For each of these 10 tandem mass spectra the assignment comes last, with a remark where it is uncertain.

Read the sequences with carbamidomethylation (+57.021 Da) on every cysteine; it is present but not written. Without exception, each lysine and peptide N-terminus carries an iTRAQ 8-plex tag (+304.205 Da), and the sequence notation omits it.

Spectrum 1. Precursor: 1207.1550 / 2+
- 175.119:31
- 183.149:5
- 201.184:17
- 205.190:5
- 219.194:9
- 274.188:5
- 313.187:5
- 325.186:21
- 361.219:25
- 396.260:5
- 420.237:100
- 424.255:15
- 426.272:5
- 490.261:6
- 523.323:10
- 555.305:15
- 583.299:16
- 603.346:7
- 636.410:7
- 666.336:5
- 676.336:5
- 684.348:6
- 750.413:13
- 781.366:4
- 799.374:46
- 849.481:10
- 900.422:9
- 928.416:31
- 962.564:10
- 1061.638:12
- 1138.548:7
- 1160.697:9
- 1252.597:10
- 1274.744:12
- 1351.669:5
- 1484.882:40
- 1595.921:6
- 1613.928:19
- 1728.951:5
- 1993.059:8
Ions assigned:
420.237	b1
799.374	b4
1484.882	y13
928.416	b5
175.119	y1
361.219	y3
325.186	internal-PIN
1613.928	y14
583.299	b2
424.255	internal-PINV
555.305	a2
750.413	y6
1274.744	y11
1061.638	y9
1252.597	b8
962.564	y8
523.323	internal-PINVV
849.481	y7
900.422	a5
1160.697	y10
1993.059	y17
636.410	internal-PINVVL
603.346	y5
1138.548	b7
684.348	b3
490.261	y4
1595.921	y14-H2O
1728.951	y15
666.336	b3-H2O
1351.669	b9
426.272	internal-INVV
274.188	y2
313.187	internal-NVV
781.366	b4-H2O
Best hit: DYTDEPINVVLVFLESVR as its M+1 isotope, high
Calculated monoisotopic mass: 2411.2891 Da; Taxon: Phaeodactylum tricornutum; Measured neutral mass: 2412.295 Da (M+1 peak)

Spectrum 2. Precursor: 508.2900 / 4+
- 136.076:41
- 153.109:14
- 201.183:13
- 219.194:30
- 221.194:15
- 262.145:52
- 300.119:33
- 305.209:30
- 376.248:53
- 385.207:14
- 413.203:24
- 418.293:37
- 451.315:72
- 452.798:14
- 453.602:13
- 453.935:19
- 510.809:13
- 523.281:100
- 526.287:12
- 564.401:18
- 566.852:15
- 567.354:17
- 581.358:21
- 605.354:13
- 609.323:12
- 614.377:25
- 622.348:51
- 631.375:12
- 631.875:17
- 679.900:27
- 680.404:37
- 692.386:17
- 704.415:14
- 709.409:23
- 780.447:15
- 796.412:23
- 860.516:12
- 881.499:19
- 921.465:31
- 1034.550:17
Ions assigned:
523.281	b2
451.315	y1
376.248	b1
622.348	b3
300.119	internal-PSD
921.465	b6
305.209	tag ion
413.203	internal-PSDI
709.409	y4
881.499	y6
1034.550	b7
692.386	y4-NH3
780.447	y5
605.354	y3-NH3
526.287	internal-PSDIL
Best hit: AM[Oxidation]VPSDILTASNGK as its M+2 isotope, high
Calculated monoisotopic mass: 2027.1183 Da; Taxon: Phaeodactylum tricornutum; Measured neutral mass: 2029.131 Da (M+2 peak)

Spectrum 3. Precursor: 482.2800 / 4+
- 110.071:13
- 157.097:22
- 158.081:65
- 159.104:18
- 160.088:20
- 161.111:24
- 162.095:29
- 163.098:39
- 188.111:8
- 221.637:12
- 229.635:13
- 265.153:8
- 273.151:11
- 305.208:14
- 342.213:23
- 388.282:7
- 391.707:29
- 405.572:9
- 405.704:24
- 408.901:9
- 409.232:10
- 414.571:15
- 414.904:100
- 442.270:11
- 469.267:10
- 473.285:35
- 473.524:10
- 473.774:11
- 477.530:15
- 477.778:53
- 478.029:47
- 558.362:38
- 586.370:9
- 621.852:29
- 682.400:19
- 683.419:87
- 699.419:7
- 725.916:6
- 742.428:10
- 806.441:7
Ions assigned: no assignments
Best hit: not identified
Measured neutral mass: 1925.091 Da

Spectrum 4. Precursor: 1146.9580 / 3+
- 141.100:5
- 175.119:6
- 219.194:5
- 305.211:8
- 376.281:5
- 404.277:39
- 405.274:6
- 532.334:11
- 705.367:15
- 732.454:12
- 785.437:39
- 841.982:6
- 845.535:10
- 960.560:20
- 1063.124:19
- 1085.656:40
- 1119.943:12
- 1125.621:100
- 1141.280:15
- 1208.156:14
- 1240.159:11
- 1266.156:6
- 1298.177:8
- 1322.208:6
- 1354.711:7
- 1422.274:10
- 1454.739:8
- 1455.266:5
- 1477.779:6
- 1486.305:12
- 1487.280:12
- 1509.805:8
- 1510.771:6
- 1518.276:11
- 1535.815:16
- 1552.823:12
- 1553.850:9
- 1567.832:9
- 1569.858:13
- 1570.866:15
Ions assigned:
1125.621	prec-CH4SO+++
785.437	y15++
404.277	b1
960.560	b6
1141.280	prec-NH3+++
1570.866	y15 isotope
1569.858	y15
1552.823	y15-NH3
732.454	b4
1518.276	y28++
532.334	b2
1240.159	y23++
845.535	b5
1509.805	y28-NH3++
305.211	tag ion
175.119	y1
841.982	y16++
376.281	a1
Best hit: VQSLLDSSQM[Oxidation]VFTIPAGSITVAQ[Deamidated]TQALRR, low; alternatively VQSLLDSSQM[Oxidation]VFTIPAGSITVAQTQ[Deamidated]ALRR, low
These differ only in where the modification sits.
Measured neutral mass: 3437.852 Da

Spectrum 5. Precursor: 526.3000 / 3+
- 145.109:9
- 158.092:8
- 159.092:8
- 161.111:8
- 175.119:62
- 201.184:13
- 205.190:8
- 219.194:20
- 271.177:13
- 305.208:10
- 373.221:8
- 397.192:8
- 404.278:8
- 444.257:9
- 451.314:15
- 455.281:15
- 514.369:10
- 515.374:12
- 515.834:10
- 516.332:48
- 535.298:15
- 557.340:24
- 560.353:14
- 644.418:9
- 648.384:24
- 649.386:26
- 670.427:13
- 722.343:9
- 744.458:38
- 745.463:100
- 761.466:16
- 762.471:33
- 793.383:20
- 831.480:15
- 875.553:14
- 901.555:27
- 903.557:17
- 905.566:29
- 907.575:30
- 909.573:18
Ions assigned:
175.119	y1
557.340	y5
793.383	b4
670.427	y6
722.343	b3
444.257	y4
158.092	y1-NH3
373.221	y3
Best hit: ECQALILAPTR as its M+1 isotope, high
Calculated monoisotopic mass: 1574.8757 Da; Taxon: Phaeodactylum tricornutum; Measured neutral mass: 1575.878 Da (M+1 peak)

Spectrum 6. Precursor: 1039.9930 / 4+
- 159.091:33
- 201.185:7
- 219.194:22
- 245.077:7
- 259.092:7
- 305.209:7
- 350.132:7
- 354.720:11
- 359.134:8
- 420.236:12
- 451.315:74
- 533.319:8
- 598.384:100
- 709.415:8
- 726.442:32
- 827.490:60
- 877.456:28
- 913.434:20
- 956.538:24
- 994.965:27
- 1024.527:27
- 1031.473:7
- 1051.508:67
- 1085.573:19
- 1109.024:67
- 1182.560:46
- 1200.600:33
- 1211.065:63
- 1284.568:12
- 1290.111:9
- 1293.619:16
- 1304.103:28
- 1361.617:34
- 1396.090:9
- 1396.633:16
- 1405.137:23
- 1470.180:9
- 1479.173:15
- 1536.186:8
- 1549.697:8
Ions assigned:
598.384	y2
451.315	y1
1109.024	b17++
1051.508	b16++
1211.065	b19++
827.490	y4
1182.560	b18++
1361.617	b21++
159.091	imm W
1200.600	y7
726.442	y3
877.456	b6
1304.103	b20++
994.965	b15++
1024.527	b7
956.538	y5
1405.137	b22++
913.434	b14++
1085.573	y6
1293.619	b10
1396.633	b22-NH3++
420.236	b1
709.415	y3-NH3
1536.186	b24++
533.319	b2
359.134	internal-GWD
350.132	internal-DSF
259.092	internal-EE
305.209	tag ion
245.077	internal-DE
Best hit: DITGGEFPGDFRNDYIDFGWDSFDEETQFK as its M+1 isotope, high
Calculated monoisotopic mass: 4154.9271 Da; Measured neutral mass: 4155.943 Da (M+1 peak)

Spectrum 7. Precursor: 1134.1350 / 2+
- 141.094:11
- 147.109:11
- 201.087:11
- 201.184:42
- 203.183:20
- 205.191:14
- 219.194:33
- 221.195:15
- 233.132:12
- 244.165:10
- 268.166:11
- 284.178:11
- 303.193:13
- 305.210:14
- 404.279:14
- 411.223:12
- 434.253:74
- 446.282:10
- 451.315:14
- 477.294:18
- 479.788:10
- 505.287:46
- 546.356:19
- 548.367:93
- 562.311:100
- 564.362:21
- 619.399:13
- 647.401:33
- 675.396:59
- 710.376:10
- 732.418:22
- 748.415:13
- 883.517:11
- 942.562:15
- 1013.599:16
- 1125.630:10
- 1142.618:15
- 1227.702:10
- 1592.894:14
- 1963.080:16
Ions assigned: no assignments
Best hit: no reliable match
Measured neutral mass: 2266.255 Da

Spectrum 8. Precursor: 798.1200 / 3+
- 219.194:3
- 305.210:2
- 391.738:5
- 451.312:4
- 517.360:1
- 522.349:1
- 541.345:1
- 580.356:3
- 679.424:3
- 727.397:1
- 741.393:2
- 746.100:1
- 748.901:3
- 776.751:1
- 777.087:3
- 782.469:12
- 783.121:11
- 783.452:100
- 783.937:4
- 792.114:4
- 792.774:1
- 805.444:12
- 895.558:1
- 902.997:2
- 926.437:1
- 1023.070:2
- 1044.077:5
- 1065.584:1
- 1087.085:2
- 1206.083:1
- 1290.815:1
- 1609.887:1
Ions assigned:
782.469	y4
391.738	y4++
792.114	prec-NH3+++
451.312	y1
305.210	tag ion
895.558	y5
1609.887	b13
Best hit: MGVAFSPNGFAILHPPK as its M+1 isotope, low; alternatively MGVAFSPN[Deamidated]GFAILHPPK, very low
The 1 Da shift has two readings: isotope or deamidation.
Measured neutral mass: 2391.338 Da (M+1 peak)

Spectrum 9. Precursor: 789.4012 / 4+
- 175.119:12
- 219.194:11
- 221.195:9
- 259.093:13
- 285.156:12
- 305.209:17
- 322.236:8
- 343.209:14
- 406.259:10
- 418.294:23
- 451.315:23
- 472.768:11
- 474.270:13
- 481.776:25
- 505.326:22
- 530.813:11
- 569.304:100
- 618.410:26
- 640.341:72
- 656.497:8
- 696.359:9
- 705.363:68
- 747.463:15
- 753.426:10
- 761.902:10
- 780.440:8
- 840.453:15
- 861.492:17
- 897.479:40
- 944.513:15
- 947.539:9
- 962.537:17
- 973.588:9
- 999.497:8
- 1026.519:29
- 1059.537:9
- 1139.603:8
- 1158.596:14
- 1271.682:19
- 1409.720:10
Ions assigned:
569.304	y5
640.341	y6
897.479	y9
1026.519	y10
618.410	b3
505.326	b2
861.492	b5
962.537	b6
747.463	b4
840.453	y8
343.209	y3
175.119	y1
285.156	y5++
406.259	b1
753.426	y7
1409.720	b10
1139.603	y11
Best hit: TVIENTFDNAIEDFTIEGSIAPEPAR as its M+1 isotope, high
Calculated monoisotopic mass: 3152.5820 Da; Taxon: Phaeodactylum tricornutum; Measured neutral mass: 3153.576 Da (M+1 peak)

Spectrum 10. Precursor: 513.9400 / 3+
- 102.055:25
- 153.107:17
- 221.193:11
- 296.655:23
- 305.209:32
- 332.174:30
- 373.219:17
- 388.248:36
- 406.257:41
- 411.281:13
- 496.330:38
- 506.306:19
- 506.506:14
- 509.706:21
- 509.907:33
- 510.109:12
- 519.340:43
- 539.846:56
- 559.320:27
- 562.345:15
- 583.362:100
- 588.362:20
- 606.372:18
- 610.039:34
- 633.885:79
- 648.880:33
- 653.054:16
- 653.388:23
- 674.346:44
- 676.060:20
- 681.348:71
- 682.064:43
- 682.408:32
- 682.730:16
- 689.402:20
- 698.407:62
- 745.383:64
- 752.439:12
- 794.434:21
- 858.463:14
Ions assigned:
681.348	b4
745.383	y7
674.346	y6
559.320	y5
794.434	b5
373.219	y3
858.463	y8
Best hit: M[Oxidation]ASAIADSVTPR as its M+1 isotope, medium
Measured neutral mass: 1538.798 Da (M+1 peak)

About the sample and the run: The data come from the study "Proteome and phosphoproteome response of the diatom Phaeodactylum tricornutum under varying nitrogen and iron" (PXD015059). Source organism: Phaeodactylum tricornutum. Protease for the digest: trypsin. The data come from LTQ Orbitrap Velos.